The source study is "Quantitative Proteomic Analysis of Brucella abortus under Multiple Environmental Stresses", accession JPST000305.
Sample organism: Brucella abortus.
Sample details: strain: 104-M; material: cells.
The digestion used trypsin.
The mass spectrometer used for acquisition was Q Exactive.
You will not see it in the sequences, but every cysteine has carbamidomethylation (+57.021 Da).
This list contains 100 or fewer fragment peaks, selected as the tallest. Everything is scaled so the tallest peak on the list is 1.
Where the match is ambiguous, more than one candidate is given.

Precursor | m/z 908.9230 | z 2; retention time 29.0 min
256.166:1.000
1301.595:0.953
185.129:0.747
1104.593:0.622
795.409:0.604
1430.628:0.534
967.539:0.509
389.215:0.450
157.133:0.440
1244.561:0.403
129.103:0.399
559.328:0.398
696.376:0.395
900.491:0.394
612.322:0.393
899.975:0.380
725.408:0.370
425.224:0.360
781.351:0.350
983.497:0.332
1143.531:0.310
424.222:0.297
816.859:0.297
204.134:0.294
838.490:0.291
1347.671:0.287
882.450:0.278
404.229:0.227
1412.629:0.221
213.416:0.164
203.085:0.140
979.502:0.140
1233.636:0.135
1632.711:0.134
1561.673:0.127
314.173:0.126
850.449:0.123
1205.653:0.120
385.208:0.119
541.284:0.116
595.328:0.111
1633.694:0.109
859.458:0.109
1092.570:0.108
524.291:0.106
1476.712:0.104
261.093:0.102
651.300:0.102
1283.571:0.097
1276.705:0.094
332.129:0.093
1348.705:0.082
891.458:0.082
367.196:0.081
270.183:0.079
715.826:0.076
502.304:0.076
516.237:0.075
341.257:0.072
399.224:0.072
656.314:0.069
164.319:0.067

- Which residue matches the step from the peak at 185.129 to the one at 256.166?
  The gap amounts to 71.037; the matching residue is alanine (A) at residue mass 71.037.

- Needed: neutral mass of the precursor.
  1815.831 Da, i.e. (m/z − 1.00728) × 2.

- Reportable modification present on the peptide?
  The answer is no.

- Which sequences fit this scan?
  AIAMEGTCTGEHGIGQGK (0.99)

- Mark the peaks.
  129.10 y1-H2O, 157.13 a2, 185.13 b2, 203.09 int(AM), 204.13 y2, 256.17 b3, 261.09 int(ME), 332.13 int(AME), 389.22 y4, 502.30 y5, 559.33 y6, 651.30 y13++, 656.31 b7-H2O, 696.38 y7, 715.83 y14++, 781.35 y15++, 816.86 y16++, 882.45 y9, 983.50 y10, 1143.53 y11, 1244.56 y12, 1283.57 y13-H2O, 1301.60 y13, 1412.63 y14-H2O, 1430.63 y14, 1561.67 y15, 1632.71 y16
Further peaks fit a co-eluting peptide: VKLENEHEIIAHTAGR [z=2] - 341.26 b3, 404.23 y4, 541.28 y5, 612.32 y6, 725.41 y7, 838.49 y8, 850.45 b7, 967.54 y9, 1092.57 b9, 1104.59 y10, 1205.65 b10, 1233.64 y11